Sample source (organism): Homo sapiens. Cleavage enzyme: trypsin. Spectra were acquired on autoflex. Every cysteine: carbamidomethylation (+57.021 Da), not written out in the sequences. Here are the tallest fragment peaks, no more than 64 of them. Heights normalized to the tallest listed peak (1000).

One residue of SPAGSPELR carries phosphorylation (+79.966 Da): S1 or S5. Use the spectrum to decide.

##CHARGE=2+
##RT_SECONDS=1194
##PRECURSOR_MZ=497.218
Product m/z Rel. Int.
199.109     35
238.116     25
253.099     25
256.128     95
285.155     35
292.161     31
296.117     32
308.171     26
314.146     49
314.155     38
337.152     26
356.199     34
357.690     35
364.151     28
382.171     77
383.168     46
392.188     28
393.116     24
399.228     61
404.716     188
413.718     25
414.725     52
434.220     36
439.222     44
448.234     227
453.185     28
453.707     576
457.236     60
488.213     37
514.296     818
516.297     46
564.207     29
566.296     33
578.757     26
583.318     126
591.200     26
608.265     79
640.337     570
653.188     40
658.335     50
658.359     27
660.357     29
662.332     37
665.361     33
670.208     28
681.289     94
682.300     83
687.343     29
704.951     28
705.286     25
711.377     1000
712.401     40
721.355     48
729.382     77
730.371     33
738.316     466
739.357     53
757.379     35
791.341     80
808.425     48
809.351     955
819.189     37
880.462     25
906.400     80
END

The observation of y8^2 at 453.707, y6 at 738.316 and y7 at 809.351 is consistent with S5 and inconsistent with S1. The site is S5: SPAGS[+79.9663]PELR.

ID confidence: 99%
Fragment matches: 238.116 b3-H2O; 256.128 b3; 292.161 y5-H3PO4^2; 382.171 b5-H3PO4; 393.116 internal PAGS[+79.9663]; 399.228 y3-H2O; 404.716 y8-H3PO4^2; 448.234 precursor-H3PO4^2; 453.707 y8^2; 488.213 precursor-H2O^2; 514.296 y4; 583.318 y5-H3PO4; 608.265 b7-H3PO4; 640.337 y6-H3PO4; 681.289 y5; 711.377 y7-H3PO4; 721.355 b8-H3PO4; 738.316 y6; 791.341 y7-H2O; 808.425 y8-H3PO4; 809.351 y7; 906.400 y8